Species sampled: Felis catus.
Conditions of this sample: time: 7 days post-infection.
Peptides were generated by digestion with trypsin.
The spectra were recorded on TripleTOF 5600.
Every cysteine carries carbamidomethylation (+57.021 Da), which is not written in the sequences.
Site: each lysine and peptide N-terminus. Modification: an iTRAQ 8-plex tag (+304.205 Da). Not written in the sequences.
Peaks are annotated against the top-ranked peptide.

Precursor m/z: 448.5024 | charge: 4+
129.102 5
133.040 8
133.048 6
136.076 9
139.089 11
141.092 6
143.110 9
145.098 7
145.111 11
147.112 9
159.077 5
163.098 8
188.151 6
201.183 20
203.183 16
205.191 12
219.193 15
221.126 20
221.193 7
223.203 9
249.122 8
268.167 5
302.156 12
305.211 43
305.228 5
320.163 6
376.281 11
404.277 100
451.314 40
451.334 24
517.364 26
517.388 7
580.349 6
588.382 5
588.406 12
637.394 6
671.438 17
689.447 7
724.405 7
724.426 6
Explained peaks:
451.31: y1 +K
637.39: y3 +GE
724.41: y4 +S
404.28: b1 +V
517.36: b2 +I
588.41: b3 +A
689.45: b4 +T
671.44: b4-H2O
376.28: a1
221.13: int(TF-CO)
249.12: int(TF)
305.21: cleaved tag
Matches:
1. VIATFACSGEK, firm
Modified residues: only the fixed ones; Chemical formula: C65[13C]14H131N19[15N]2O23S; Calculated mass: 1789.9858 Da; Explained intensity: 54%; Protein match: Aldehyde dehydrogenase domain-containing protein (ALDH9A1, A0ABI7W1L9); Species: Felis catus